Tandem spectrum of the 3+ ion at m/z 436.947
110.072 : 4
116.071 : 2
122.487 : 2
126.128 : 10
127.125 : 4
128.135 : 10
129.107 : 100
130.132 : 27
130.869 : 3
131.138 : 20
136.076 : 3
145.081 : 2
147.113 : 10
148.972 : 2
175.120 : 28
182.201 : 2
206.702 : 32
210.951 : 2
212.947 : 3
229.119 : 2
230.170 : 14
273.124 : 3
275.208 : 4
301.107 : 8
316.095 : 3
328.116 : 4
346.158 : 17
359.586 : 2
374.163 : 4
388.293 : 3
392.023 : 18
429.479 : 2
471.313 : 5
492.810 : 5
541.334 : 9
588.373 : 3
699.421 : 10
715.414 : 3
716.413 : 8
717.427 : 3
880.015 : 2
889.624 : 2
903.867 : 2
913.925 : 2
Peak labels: y1 at 147.113, y2 at 275.208, y3 at 388.293, y4++ at 230.170, y5 at 588.373, y9++ at 492.810, y10++ at 541.334
Peptide candidates:
* VKPPTVVEALKK, 90%
Matched intensity: 12% | Bonds covered: 7 of 11 | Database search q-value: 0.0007 | Measured neutral mass: 1307.819 Da

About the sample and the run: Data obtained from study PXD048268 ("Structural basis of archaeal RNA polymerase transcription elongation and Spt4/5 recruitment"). Taxonomy: Pyrococcus furiosus. Conditions of this sample: material: His-tag affinity eluate from cell lysate; genotype: His-tagged rpoD (RNA polymerase subunit D); treatment: pulldown bait: His-tagged RNA polymerase; time: 12 hours growth; medium: half-strength SME with yeast extract, peptone, pyruvate; setting: 95 °C, anaerobic. Protease used: trypsin. The mass spectrometer used for acquisition was Q Exactive HF.